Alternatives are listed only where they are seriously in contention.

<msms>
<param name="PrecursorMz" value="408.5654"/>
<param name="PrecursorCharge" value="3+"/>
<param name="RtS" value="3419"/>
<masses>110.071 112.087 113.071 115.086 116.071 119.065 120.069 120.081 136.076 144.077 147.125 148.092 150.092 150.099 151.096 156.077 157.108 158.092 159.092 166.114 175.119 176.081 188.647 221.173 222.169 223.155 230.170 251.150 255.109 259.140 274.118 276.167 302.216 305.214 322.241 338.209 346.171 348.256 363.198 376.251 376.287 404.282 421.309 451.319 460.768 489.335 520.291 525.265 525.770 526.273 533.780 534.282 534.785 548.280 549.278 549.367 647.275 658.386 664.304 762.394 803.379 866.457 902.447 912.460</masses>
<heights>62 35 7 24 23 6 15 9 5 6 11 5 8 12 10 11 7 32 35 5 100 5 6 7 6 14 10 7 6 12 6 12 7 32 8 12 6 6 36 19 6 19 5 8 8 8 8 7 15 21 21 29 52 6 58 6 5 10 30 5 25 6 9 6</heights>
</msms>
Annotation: {"175.119": "y1 +R", "276.167": "y2 +T", "363.198": "y3 +S", "549.278": "y4 +W", "664.304": "y5 +D", "404.282": "b1 +(tmtpro)-V", "338.209": "b3^2 +RD", "157.108": "y1-18", "158.092": "y1-17", "259.140": "y2-17", "346.171": "y3-17", "647.275": "y5-17", "803.379": "y6-17", "658.386": "b3-17", "376.287": "a1", "112.087": "Imm-R-17", "159.092": "Imm-W", "305.214": "whole tag"}
Potential peptides:
1) (tmtpro)-VRDWSTR: 99%
Modifications: a TMTpro tag on the N-terminus; Molecular formula: C47[13C]7H87N15[15N]2O15; Precursor mass error: +0.0 ppm; Explained intensity: 46%; Bond coverage: 6 of 6; Protein: Scaffold protein ILK (ILK, Q13418); Position in protein: 224-230; Taxon: Homo sapiens; Observed mass: 1222.674 Da; Order not shown by the fragments: none

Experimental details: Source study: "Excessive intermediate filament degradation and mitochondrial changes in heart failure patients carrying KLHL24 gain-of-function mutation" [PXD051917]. Sample source (organism): Homo sapiens. Digestion protease: trypsin. The instrument was Orbitrap Exploris 480, and the fragmentation method was HCD.